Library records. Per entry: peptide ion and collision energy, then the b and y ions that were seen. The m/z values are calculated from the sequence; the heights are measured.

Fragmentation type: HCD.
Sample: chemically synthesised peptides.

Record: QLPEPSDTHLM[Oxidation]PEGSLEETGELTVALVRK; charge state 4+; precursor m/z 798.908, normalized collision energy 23
(984.494 999) y27+++
(909.129 728) y25+++
(242.150 387) b2+
(964.520 179) y18++
(809.425 135) y22+++
(786.520 122) y7+
(586.404 96) y5+
(1085.668 71) y10+
(685.472 64) y6+
(1363.189 61) y25++
(952.143 51) y26+++
(147.113 45) y1+
(1094.580 42) y20++
(339.203 40) b3+
(515.366 38) y4+
(303.214 36) y2+
(1038.038 35) y19++
(876.778 32) y24+++
(722.904 31) y13++
(899.604 30) y8+
(643.349 30) y18+++
(1213.633 27) y22++
(1163.110 25) y21++

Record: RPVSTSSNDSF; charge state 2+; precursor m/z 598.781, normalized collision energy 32
(944.443 999) b9+
(166.086 545) y1+
(628.341 415) b6+
(253.118 345) y2+
(1031.475 333) b10+
(829.416 325) b8+
(715.373 319) b7+
(353.230 277) b3+
(541.309 235) b5+
(472.725 224) b9++
(440.262 102) b4+
(254.161 67) b2+
(516.241 48) b10++

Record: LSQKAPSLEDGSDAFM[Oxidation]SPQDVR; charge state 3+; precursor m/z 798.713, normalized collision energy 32
(701.358 999) y6+
(614.326 740) y5+
(274.187 733) y2+
(848.393 534) y7+
(995.461 380) y8+
(528.314 294) b5+
(175.119 227) y1+
(1066.499 141) y9+
(389.214 126) y3+
(307.666 126) y5++
(201.123 111) b2+
(825.483 107) b8+
(457.277 97) b4+
(954.525 94) b9+
(1181.526 93) y10+
(664.820 86) b13++
(498.234 79) y8++
(712.399 75) b7+
(517.273 61) y4+
(700.339 52) b14++
(329.182 51) b3+
(1069.552 46) b10+
(1328.633 44) b13+
(1399.670 39) b14+
(625.367 38) b6+
(535.280 36) b10++
(1268.558 34) y11+
(424.700 32) y7++
(1325.579 28) y12+
(351.182 26) y6++
(1440.606 25) y13+
(1126.574 24) b11+
(591.266 21) y10++
(1213.606 17) b12+
(563.791 16) b11++
(773.873 16) b15++
(477.766 16) b9++
(847.391 15) b16++
(607.307 14) b12++
(1110.510 13) b21++
(933.912 12) y17++
(1546.738 11) b15+
(634.782 9) y11++
(533.753 8) y9++

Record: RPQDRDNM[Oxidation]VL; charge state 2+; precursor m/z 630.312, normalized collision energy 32
(384.691 999) b6++
(497.247 683) b4+
(564.764 243) b9++
(763.377 235) y6+
(1103.515 195) y9+
(254.161 170) b2+
(515.230 168) b8++
(441.712 165) b7++
(492.249 106) y4+
(231.170 93) y2+
(382.220 92) b3+
(768.375 84) b6+
(1006.462 68) y8+
(327.178 57) b5++
(653.348 53) b5+
(132.102 39) y1+

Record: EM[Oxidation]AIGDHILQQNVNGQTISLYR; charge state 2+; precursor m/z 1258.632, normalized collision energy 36
(1051.553 999) y9+
(538.298 843) y4+
(1264.664 787) y11+
(175.119 773) y1+
(1633.866 772) y14+
(1150.621 582) y10+
(1520.782 493) y13+
(348.122 306) b3+
(770.314 286) b7+
(1392.723 273) y12+
(752.430 271) y6+
(277.085 229) b2+
(651.382 194) y5+
(937.510 189) y8+
(883.398 164) b8+

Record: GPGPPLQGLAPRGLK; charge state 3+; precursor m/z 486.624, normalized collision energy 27
(652.396 999) y13++
(155.081 420) b2+
(811.515 403) y8+
(570.372 342) y5+
(641.409 287) y6+
(519.293 247) b6+
(575.359 243) y11++
(704.373 168) b8+
(309.156 163) b4+
(406.208 132) b5+
(406.261 118) y8++
(147.113 111) y1+
(939.573 92) y9+
(656.380 82) b14++
(321.208 80) y6++
(754.493 75) y7+
(817.457 73) b9+
(285.690 67) y5++
(470.290 58) y9++
(647.351 41) b7+
(377.750 40) y7++
(212.103 31) b3+

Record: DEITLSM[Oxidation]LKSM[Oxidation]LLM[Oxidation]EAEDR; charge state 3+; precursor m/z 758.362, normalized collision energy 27
(245.077 999) b2+
(958.462 720) y16++
(851.396 658) y14++
(907.938 340) y15++
(766.304 278) y6+
(358.161 265) b3+
(459.209 240) b4+
(1015.004 184) y17++
(619.268 128) y5+
(879.388 122) y7+
(807.880 117) y13++
(490.226 97) y4+
(734.363 88) y12++
(677.821 80) y11++
(927.948 79) b16++
(290.146 79) y2+
(175.119 77) y1+
(992.470 61) b17++
(992.472 61) y8+
(419.188 53) y3+
(440.197 50) y7++
(1226.539 49) y10+
(383.655 45) y6++
(697.849 45) b12++
(641.307 45) b11++
(572.293 43) b5+
(1394.691 20) b12+
(496.740 19) y8++
(1139.507 17) y9+
(919.444 14) b8+